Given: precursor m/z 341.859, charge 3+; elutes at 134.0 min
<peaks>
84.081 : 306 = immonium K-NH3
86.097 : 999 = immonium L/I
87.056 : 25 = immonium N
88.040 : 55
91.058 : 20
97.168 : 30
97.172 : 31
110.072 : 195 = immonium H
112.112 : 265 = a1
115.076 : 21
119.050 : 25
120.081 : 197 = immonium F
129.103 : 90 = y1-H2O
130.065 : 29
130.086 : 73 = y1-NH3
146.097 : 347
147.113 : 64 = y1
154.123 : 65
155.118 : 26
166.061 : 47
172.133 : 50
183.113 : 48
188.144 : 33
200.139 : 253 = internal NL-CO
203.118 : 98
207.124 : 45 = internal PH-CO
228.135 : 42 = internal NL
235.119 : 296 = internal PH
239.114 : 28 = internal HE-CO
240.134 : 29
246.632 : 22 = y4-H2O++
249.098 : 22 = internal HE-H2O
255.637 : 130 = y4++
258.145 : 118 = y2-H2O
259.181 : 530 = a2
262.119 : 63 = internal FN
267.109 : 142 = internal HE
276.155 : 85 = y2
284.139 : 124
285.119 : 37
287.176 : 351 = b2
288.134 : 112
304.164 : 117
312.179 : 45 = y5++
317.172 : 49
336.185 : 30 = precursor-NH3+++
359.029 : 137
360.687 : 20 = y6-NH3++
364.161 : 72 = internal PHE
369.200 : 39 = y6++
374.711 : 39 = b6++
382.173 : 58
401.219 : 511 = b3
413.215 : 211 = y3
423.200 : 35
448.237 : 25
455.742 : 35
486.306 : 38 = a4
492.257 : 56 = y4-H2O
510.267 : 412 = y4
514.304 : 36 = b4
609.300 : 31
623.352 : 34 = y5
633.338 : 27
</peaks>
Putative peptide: (+26.02)-LFNLPHEK [85%] or something unlisted [15%]
Calculated mass: 1022.5549 Da | Cleavages seen: 6 of 7 | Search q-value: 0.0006 | Precursor neutral mass: 1022.555 Da

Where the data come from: This sample is of Drosophila melanogaster origin. The protein sample was treated with trypsin for digestion. Fragmentation: HCD; instrument: Q Exactive Plus.